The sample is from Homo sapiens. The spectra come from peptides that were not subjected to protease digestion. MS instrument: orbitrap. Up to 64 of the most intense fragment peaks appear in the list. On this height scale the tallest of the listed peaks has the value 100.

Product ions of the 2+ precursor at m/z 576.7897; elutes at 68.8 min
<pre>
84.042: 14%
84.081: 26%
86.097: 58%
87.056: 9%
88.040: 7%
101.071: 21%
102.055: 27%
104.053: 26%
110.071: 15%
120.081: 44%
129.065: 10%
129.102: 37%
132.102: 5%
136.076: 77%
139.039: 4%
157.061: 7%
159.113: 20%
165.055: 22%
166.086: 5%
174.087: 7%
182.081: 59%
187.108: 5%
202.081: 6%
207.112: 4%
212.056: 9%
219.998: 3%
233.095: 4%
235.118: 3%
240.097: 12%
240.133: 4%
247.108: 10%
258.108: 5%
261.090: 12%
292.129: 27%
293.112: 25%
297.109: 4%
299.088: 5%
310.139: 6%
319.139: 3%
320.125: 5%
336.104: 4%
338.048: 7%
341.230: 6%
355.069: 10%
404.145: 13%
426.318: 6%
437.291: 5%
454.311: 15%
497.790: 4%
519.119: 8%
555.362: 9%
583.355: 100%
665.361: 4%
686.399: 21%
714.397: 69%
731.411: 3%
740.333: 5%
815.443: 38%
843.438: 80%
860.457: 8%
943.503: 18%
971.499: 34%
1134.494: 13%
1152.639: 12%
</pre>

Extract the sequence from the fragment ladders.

Precursor m/z = 576.7897, charge = 2+, neutral mass = 1151.565 Da.

The b series goes from the N-terminus, and its starting value is a proton (1.007):
b 341.230: +340.223 = an unresolved gap
b 454.311: +113.081 = L/I
b 583.355: +129.044 = E
b 714.397: +131.042 = M
b 843.438: +129.041 = E
b 971.499: +128.061 = Q
Gap between the last b ion and the whole peptide (MH+, less water): 163.06 = Y

So far the sequence reads [gap 340.223]LEMEQY, with masses in place of the unread parts. Any L could be I.

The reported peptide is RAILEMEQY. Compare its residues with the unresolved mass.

- RAI: calculated 340.222, observed 340.223
Whole peptide: calculated 1151.564 Da, measured 1151.565.

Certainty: near certain, 99%
Ion assignments: 86.097 -> immonium L/I, 101.071 -> immonium Q, 102.055 -> immonium E, 104.053 -> immonium M, 136.076 -> immonium Y, 182.081 -> y1, 233.095 -> int. EM-CO, 240.097 -> int. EQ-H2O, 258.108 -> int. EQ, 261.090 -> int. EM, 292.129 -> y2-H2O, 293.112 -> y2-NH3, 310.139 -> y2, 341.230 -> b3, 426.318 -> a4, 437.291 -> b4-NH3, 454.311 -> b4, 555.362 -> a5, 583.355 -> b5, 686.399 -> a6, 714.397 -> b6, 815.443 -> a7, 843.438 -> b7, 943.503 -> a8, 971.499 -> b8